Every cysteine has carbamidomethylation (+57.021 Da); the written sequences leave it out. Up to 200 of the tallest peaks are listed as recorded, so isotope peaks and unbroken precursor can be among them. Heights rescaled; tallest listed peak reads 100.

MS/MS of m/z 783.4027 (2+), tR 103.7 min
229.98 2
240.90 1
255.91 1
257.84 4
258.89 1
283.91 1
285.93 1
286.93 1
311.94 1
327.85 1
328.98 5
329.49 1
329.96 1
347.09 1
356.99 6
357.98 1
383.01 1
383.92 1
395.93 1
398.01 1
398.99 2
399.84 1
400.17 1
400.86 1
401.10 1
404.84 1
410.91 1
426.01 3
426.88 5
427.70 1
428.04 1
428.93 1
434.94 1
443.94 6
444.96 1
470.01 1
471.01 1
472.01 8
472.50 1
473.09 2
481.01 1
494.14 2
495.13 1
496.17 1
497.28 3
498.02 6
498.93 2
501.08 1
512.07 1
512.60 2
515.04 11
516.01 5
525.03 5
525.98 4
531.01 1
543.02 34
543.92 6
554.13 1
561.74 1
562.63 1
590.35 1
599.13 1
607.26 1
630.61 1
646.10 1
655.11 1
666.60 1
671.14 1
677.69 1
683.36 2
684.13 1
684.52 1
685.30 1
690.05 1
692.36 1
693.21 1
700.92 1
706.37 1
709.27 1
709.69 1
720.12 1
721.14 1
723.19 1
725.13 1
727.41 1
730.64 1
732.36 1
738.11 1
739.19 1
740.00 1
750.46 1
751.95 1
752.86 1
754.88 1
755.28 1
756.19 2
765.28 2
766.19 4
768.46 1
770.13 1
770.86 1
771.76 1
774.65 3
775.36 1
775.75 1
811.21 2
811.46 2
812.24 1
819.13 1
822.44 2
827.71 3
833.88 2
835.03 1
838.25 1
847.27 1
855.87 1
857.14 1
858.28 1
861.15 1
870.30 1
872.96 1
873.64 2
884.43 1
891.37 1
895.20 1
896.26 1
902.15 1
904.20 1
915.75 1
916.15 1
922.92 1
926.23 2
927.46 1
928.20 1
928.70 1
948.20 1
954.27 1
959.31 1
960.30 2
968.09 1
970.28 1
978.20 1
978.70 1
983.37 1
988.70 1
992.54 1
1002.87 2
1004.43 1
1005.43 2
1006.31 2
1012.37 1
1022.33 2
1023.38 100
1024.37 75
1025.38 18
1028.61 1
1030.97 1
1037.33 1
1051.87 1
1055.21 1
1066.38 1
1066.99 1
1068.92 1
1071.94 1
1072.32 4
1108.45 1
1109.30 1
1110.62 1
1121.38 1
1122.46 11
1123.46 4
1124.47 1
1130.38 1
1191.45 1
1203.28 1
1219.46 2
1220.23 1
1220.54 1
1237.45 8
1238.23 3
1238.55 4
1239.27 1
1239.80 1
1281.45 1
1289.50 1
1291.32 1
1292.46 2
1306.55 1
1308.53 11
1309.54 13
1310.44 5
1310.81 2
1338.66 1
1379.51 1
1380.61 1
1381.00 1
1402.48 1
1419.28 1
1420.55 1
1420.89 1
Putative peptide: WAADVPDGFIFSLK
Match probability: 99%
Modifications: none
Elemental formula: C76H108N16O20
Precursor mass error: -1.1 ppm
Matched intensity: 54%
Bond coverage: 5 of 13
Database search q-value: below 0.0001
Observed mass: 1564.791 Da
Order not shown by the fragments: W1-A2, P6-I10, F11-K14
Fragment annotation:
  257.84 b2
  328.98 b3
  426.01 b4-H2O
  443.94 b4
  444.96 b4 13C
  494.14 y4
  495.13 y4 13C
  515.04 a5
  525.03 b5-H2O
  543.02 b5
  543.92 b5 13C
  1005.43 y9-H2O
  1006.31 y9-H2O 13C
  1023.38 y9
  1024.37 y9 13C
  1072.32 b10
  1122.46 y10
  1123.46 y10 13C
  1237.45 y11
  1308.53 y12

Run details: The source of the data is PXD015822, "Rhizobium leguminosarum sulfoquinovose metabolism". The sample was obtained from Rhizobium cf. leguminosarum. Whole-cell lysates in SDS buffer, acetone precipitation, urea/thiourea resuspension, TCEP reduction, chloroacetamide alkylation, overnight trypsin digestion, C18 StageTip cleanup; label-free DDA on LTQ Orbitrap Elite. The sample: material: whole cell lysate; treatment: sulfoquinovose. enzyme=trypsin. The measurements used LTQ Orbitrap Elite as the mass spectrometer and CID for fragmentation. Fragment m/z values are accurate only to about 0.5.